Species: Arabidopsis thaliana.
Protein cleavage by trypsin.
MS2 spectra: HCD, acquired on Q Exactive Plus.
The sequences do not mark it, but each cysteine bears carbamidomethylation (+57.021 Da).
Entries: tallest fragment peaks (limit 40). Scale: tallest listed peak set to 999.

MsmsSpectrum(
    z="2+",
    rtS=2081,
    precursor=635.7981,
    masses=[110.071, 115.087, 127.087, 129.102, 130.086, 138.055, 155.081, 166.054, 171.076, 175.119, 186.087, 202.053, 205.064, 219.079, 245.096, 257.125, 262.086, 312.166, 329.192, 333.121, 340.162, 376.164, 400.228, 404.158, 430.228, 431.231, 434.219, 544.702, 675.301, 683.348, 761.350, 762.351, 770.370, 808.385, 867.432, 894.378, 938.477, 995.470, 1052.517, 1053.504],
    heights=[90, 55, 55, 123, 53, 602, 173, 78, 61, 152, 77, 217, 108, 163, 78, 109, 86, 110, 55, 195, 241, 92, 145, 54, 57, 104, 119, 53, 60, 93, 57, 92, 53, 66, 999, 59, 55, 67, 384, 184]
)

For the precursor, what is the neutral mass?
1269.582 Da, which is the difference m/z − 1.00728 multiplied by 2.

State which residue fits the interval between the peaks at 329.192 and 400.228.
The distance between the peaks is 71.036, which fits the residue mass of alanine (A), 71.037.

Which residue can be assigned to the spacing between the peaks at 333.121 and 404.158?
The gap equals 71.037 and corresponds to alanine (A), which has a residue mass of 71.037.

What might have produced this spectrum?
{"AM[+15.9949]GGAPSGPEAGPR": 0.99}

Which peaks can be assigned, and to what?
y9: 867.432
y12: 1052.517
b5-CH4SO: 340.162
b4: 333.121
b2-CH4SO: 155.081
b2: 219.079
y1: 175.119
y4: 400.228
y9(2+): 434.219
y3-NH3: 312.166
internal M[+15.9949]G: 205.064
y7: 683.348
a5: 376.164
internal M[+15.9949]GG: 262.086
internal GGA: 186.087
y10: 938.477
y3: 329.192
b5: 404.158
y8: 770.370

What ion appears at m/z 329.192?
The peak at m/z 329.192 is assigned to y3, which represents the last 3 residues (GPR), charge 1+.

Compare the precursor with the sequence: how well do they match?
A theoretical m/z of 635.7959 puts the error at +3.5 ppm.

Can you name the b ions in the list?
b2, b4 and b5.

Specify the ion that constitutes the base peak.
That's y9 at m/z 867.432, in other words the last 9 residues (PSGPEAGPR), charge 1+.